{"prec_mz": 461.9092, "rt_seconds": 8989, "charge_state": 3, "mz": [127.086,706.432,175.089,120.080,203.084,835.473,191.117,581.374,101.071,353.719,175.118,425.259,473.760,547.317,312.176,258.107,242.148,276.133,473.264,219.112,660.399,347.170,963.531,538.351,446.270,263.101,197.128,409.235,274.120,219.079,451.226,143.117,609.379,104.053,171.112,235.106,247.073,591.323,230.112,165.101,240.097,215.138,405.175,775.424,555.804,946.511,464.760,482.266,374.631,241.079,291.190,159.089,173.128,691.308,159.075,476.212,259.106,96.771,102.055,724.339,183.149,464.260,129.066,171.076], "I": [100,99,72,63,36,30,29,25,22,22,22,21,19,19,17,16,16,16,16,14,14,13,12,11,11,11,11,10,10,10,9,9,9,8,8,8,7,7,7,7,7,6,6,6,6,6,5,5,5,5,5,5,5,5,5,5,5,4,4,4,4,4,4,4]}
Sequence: AMAFQEPALLHR - 99%
Mods: none; Formula: C62H98N18O16S; Mass error: -5.1 ppm; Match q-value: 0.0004; Neutral mass: 1382.706 Da
Assignments:
Q immonium: 101.071
E immonium: 102.055
M immonium: 104.053
F immonium: 120.080
a2: 175.089
y1: 175.118
internal AF-CO: 191.117
b2: 203.084
internal AF: 219.112
internal QE-CO: 230.112
internal QE-H2O: 240.097
internal QE: 258.107
b3: 274.120
internal FQ: 276.133
y2: 312.176
internal AFQ: 347.170
y6^2+: 353.719
internal FQE: 405.175
y7-H2O^2+: 409.235
y3: 425.259
y8-H2O^2+: 473.264
y8-NH3^2+: 473.760
internal AFQE: 476.212
y8^2+: 482.266
y9^2+: 555.804
y10^2+: 591.323
y5: 609.379
y6: 706.432
y7: 835.473
y8-NH3: 946.511
y8: 963.531

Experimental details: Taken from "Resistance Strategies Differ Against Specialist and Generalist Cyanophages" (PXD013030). Experimental condition: organism: Synechococcus; treatment: cyanophage infection. The digest was prepared with trypsin. Fragmentation: HCD; instrument: Q Exactive.